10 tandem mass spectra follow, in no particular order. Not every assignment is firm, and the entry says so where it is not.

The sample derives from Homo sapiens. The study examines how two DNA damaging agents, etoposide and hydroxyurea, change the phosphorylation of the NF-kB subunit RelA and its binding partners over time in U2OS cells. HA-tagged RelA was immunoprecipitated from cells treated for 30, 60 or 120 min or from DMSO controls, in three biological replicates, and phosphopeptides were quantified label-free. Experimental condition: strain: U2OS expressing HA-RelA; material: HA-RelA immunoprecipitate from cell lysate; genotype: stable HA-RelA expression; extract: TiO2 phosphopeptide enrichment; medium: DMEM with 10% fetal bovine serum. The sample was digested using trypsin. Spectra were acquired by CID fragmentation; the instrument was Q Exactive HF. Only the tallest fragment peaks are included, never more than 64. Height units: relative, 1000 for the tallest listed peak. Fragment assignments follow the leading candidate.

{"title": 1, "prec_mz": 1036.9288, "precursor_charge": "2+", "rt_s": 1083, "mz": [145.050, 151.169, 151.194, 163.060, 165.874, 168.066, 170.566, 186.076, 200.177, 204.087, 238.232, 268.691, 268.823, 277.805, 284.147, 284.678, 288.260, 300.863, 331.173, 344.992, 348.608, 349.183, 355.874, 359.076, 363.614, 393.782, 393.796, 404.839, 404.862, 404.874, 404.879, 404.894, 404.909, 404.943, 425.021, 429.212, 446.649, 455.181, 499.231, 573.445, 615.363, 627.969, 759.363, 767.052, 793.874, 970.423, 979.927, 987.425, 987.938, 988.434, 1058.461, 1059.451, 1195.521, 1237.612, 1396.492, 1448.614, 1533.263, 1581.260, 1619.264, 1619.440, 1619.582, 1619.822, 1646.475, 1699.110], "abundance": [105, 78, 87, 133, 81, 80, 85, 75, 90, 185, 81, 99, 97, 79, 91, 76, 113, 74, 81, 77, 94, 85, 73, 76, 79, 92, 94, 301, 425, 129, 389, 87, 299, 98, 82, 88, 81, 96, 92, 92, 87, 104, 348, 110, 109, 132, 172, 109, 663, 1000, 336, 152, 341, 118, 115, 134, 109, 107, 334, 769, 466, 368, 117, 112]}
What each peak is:
331.173	y3-H2O
349.183	y3
759.363	y14^2
793.874	y15-H3PO4^2
987.425	y9
987.938	precursor-H3PO4^2
988.434	precursor-H3PO4^2 13C
1058.461	y10
1195.521	y11
Interpretation: GSEDS(+79.97)PPKHAGNNESHSSR (prob. 90%)
Modified residues: phosphorylation on S5; Explained intensity: 28%

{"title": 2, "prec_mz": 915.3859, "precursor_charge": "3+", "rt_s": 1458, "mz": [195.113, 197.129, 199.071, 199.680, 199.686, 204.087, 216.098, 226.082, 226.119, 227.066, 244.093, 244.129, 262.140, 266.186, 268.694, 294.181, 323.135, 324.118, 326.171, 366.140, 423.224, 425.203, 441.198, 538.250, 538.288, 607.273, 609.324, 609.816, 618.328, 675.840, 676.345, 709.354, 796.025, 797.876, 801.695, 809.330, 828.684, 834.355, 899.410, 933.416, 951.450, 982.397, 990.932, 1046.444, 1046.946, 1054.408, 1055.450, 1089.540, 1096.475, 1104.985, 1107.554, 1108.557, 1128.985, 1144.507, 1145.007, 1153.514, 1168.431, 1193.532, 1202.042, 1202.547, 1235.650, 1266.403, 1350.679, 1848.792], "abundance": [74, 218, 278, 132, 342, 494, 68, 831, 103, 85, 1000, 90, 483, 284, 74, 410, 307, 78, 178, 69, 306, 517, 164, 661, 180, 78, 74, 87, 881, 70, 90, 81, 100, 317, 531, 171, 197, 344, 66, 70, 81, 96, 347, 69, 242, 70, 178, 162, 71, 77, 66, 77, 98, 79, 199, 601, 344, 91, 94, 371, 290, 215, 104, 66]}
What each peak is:
195.113	internal-PP
197.129	internal-PV
216.098	a2
226.082	b2-H2O
227.066	b2-NH3
244.093	b2
244.129	y2-H2O
262.140	y2
294.181	internal-PPV
323.135	b3-H2O
324.118	b3-NH3
326.171	internal-PVE
423.224	internal-PPVE
425.203	y3
441.198	internal-PVED
538.250	internal-PPVED
538.288	y4
609.324	y10-H2O^2
609.816	y10-NH3^2
618.328	y10^2
675.840	y11^2
676.345	y11^2 13C
709.354	y6
797.876	y13^2
834.355	y21^3
933.416	y16-H3PO4^2
951.450	y8
982.397	y16^2
990.932	y17-H3PO4^2
1055.450	y18-H3PO4^2
1089.540	y9-H2O
1104.985	y19-H3PO4^2
1107.554	y9
1108.557	y9 13C
1153.514	y20-H3PO4^2
1202.042	y21-H3PO4^2
1235.650	y10
1350.679	y11
Interpretation: ENPPVEDS(+79.97)SDEDDKRNQGNLYDK (prob. 55%) or ENPPVEDSS(+79.97)DEDDKRNQGNLYDK (prob. 40%)
The site of the modification is ambiguous.

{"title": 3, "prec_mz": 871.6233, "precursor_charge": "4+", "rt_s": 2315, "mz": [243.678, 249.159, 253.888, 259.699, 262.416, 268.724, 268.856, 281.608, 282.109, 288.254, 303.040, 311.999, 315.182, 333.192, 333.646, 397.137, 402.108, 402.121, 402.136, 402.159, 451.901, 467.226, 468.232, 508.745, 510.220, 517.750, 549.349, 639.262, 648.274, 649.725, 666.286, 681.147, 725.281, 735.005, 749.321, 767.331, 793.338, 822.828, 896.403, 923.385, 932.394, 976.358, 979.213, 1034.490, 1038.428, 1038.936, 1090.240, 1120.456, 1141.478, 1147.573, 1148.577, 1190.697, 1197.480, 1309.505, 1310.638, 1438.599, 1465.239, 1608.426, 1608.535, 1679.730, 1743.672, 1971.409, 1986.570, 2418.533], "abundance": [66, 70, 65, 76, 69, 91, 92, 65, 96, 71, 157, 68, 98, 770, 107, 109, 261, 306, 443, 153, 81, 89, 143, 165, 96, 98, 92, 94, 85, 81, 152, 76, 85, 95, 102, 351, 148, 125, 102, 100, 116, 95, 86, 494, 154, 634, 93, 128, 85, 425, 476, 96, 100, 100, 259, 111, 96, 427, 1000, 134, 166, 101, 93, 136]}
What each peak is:
315.182	y2-H2O
333.192	y2
333.646	b6^2
508.745	b10-H2O^2
517.750	b10^2
648.274	b6-H2O
666.286	b6
725.281	y17^3
749.321	b7-H2O
767.331	b7
793.338	y6
932.394	y15-H3PO4^2
1034.490	b10
1038.428	y17-H3PO4^2
1147.573	b11
1148.577	b11 13C
1309.505	y10
1310.638	b12
1679.730	y13
Interpretation: TPDTNHTPVALYPDS(+79.97)DLEKEEEESEEDWK (prob. 90%)
Modified residues: phosphorylation on S15; Explained intensity: 39%

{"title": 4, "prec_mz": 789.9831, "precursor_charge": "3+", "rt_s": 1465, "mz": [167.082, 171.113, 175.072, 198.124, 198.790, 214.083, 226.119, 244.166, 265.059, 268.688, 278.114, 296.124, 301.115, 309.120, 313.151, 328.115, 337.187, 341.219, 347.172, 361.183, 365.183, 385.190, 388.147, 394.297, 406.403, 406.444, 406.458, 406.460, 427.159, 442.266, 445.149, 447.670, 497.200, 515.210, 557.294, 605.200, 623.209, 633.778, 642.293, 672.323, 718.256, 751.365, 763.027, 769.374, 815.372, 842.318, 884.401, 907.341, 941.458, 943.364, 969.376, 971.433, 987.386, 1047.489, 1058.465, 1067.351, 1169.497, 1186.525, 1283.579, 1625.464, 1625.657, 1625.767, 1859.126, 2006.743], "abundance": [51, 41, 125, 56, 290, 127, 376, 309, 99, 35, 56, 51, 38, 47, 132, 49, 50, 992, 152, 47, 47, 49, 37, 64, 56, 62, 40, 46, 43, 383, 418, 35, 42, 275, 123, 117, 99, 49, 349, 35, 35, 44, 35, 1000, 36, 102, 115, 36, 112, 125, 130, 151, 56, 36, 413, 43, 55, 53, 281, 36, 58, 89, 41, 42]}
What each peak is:
171.113	y3^2
175.072	b2
198.124	internal-PQ-CO
214.083	b3-H2O
226.119	internal-PQ
244.166	y2
265.059	internal-PS(+79.97)
301.115	b4-H2O
313.151	internal-PQS
328.115	internal-DPD
341.219	y3
385.190	y7^2
388.147	b5-H2O
442.266	y4
515.210	internal-PQSSD
557.294	y5
605.200	b7-H2O
623.209	b7
633.778	y12-NH3^2
642.293	y12^2
672.323	y6
751.365	y7-H2O
769.374	y7
884.401	y8
971.433	y9
987.386	b11-H3PO4
1058.465	y10
1067.351	b11-H2O
1169.497	y11-NH3
1186.525	y11
1283.579	y12
Interpretation: SSGSSGC(+57.02)PS(+79.97)PTPQSSDPDDTPPK (prob. 95%)
Modified residues: carbamidomethylation on C7 and phosphorylation on S9; Explained intensity: 70%

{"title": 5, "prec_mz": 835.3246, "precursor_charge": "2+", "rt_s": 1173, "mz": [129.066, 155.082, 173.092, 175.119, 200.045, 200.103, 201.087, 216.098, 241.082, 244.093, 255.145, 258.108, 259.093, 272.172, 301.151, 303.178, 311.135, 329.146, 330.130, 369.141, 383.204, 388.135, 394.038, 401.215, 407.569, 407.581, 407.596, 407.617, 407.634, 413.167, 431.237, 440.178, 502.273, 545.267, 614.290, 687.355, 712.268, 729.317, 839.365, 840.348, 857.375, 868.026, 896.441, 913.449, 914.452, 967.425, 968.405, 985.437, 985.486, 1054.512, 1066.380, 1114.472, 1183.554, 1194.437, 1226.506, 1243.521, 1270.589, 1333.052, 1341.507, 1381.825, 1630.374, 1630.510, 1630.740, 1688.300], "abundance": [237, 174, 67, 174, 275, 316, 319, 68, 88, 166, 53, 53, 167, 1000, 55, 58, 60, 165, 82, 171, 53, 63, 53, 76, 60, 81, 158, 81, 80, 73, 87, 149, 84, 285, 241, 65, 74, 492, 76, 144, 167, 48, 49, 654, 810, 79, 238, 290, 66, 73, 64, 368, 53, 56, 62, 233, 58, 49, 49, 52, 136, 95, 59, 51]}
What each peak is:
129.066	b2
173.092	internal-AE-CO
175.119	y1
200.103	b3
201.087	internal-AE
216.098	internal-QD-CO
241.082	internal-EE-H2O
244.093	internal-QD
255.145	y2-NH3
258.108	internal-EQ
259.093	internal-EE
272.172	y2
301.151	a4
311.135	b4-H2O
329.146	b4
330.130	internal-AEE
383.204	y3-H2O
388.135	internal-EEE
401.215	y3
440.178	b5-H2O
545.267	y5
614.290	y6-H3PO4
712.268	y6
729.317	y7-H3PO4
857.375	y8-H3PO4
985.437	y9-H3PO4
1066.380	y9-NH3
1114.472	y10-H3PO4
1194.437	y10-H2O
1243.521	y11-H3PO4
1341.507	y11
Interpretation: GAAEEEQQDS(+79.97)GSEPR (prob. 95%)
Modified residues: phosphorylation on S10; Explained intensity: 57%

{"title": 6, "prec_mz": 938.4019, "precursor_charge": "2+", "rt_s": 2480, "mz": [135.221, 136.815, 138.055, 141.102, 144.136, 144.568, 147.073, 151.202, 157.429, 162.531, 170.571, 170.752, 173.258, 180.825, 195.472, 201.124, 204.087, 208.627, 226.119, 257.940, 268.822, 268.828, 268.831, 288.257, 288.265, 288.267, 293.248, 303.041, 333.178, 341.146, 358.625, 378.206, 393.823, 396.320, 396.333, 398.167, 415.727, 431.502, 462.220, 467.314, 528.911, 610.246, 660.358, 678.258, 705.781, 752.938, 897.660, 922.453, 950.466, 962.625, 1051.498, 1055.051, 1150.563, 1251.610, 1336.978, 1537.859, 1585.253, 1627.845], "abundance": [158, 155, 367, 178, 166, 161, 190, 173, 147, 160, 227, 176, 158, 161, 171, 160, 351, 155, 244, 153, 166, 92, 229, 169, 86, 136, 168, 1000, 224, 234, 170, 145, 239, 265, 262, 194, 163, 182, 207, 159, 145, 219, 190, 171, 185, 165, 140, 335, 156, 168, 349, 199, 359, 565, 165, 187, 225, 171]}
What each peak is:
226.119	b3-H3PO4
333.178	y3
341.146	b4-H3PO4
398.167	b5-H3PO4
462.220	y4
660.358	y6
922.453	y8
1051.498	y9
1150.563	y10
1251.610	y11
Interpretation: S(+79.97)VGDGETVEFDVVEGEK (prob. 99%)
Modified residues: phosphorylation on S1; Explained intensity: 23%

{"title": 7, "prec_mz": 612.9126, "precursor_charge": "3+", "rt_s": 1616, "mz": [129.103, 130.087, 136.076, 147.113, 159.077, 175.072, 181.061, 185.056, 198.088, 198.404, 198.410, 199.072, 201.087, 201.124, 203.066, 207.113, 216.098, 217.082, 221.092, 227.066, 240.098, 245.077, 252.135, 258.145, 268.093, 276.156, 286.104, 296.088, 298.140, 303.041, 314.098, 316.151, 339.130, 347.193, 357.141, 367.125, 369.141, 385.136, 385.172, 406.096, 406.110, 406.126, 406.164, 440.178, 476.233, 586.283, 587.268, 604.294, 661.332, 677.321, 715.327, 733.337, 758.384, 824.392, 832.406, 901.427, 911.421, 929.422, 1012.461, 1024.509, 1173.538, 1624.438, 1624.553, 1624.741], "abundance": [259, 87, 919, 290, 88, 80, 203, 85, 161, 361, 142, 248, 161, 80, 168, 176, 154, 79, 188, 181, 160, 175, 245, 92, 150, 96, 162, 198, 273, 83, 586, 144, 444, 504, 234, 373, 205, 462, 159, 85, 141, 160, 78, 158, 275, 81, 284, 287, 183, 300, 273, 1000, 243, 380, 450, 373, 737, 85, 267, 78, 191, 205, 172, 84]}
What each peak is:
129.103	y1-H2O
130.087	y1-NH3
136.076	imm. Y
147.113	y1
159.077	internal-SA
175.072	internal-DS-CO
185.056	internal-DS-H2O
198.088	internal-SQ-H2O
201.087	internal-EA
203.066	internal-DS
216.098	internal-SQ
217.082	a2
221.092	internal-YG
227.066	b2-H2O
245.077	b2
258.145	y2-H2O
276.156	y2
314.098	b3-H2O
347.193	y3
385.136	b4-H2O
476.233	y4
586.283	y5-H2O
587.268	y5-NH3
604.294	y5
715.327	y6-H2O
733.337	y6
832.406	y7
901.427	y8-H3PO4
1173.538	y11-H3PO4
Interpretation: EDSAYGSQS(+79.97)VEQEAEK (prob. 50%) or EDSAYGS(+79.97)QSVEQEAEK (prob. 25%) or EDS(+79.97)AYGSQSVEQEAEK (prob. 20%) or EDSAY(+79.97)GSQSVEQEAEK (prob. 5%)
The site of the modification is ambiguous.

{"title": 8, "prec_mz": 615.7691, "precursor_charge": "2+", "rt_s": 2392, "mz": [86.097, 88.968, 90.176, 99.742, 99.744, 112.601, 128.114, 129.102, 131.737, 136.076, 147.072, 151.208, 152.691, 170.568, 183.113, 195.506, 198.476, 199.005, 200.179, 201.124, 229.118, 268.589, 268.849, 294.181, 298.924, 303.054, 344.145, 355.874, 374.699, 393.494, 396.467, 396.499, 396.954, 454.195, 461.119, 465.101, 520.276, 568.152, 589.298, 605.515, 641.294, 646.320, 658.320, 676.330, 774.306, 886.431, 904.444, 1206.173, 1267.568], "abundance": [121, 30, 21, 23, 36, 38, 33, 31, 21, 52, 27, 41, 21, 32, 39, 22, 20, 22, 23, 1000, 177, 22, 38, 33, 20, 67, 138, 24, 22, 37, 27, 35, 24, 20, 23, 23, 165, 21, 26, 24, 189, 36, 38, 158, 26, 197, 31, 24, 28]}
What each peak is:
86.097	imm. L/I
129.102	y1-H2O
201.124	a2
229.118	b2
294.181	y2
344.145	b3
520.276	y4
589.298	y5-H3PO4
676.330	y6-H3PO4
774.306	y6
904.444	y8-H3PO4
Interpretation: DIDISS(+79.97)PEFK (prob. 85%) or DIDIS(+79.97)SPEFK (prob. 10%)
The site of the modification is ambiguous.
Modified residues: phosphorylation on S6; Explained intensity: 57%

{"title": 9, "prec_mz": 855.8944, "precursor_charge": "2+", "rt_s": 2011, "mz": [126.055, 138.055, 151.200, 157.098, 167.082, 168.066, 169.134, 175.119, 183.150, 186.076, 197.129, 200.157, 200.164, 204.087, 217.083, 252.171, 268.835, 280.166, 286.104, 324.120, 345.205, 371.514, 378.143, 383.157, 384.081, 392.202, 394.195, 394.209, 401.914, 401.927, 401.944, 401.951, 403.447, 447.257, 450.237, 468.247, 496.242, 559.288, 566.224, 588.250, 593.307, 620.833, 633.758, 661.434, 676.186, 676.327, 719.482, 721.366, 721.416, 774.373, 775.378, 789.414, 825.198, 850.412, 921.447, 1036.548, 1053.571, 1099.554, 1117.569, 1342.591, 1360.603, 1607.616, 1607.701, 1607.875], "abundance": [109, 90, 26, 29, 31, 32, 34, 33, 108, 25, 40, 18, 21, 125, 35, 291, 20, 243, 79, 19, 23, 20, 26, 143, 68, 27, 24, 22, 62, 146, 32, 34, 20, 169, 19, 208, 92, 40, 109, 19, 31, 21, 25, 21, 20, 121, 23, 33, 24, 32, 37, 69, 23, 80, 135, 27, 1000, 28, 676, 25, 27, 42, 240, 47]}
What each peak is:
175.119	y1
217.083	b2
286.104	b3-H3PO4
378.143	internal-S(+79.97)PI
383.157	b4-H3PO4
384.081	b3
496.242	b5-H3PO4
559.288	y10^2
593.307	y5
721.366	y6
850.412	y7
921.447	y8
1053.571	y10-CH4SO
1099.554	y10-H2O
1117.569	y10
Interpretation: SES(+79.97)PIPVAEQGTLM(+15.99)R (prob. 95%)
Modified residues: phosphorylation on S3 and oxidation on M14; Explained intensity: 45%

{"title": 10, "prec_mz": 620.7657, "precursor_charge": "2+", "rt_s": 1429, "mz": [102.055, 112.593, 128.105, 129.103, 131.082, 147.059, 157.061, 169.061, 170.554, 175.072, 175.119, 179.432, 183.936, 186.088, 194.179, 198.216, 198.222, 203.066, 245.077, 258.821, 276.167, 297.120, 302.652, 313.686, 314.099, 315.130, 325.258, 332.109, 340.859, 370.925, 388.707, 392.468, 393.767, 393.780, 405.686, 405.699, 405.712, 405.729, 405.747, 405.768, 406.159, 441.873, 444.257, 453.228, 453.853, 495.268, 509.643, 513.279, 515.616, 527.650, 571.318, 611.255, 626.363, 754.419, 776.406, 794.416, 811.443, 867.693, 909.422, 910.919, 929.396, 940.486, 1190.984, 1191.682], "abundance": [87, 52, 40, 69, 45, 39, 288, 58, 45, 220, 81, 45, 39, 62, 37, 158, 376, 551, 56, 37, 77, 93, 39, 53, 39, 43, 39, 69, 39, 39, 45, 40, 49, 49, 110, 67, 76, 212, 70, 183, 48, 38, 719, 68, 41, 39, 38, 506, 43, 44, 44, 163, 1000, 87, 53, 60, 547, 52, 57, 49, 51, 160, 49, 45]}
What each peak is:
102.055	imm. E
175.072	a2
175.119	y1
186.088	internal-GQ
203.066	b2
245.077	internal-DE
276.167	y2
297.120	internal-EGQ-H2O
313.686	y6-H3PO4^2
314.099	b3-H2O
315.130	internal-EGQ
332.109	b3
444.257	y4
513.279	y5-H3PO4
611.255	y5
626.363	y6-H3PO4
754.419	y7-H3PO4
811.443	y8-H3PO4
909.422	y8
940.486	y9-H3PO4
Interpretation: SDEGQLS(+79.97)PATR (prob. 99%)
Modified residues: phosphorylation on S7; Explained intensity: 60%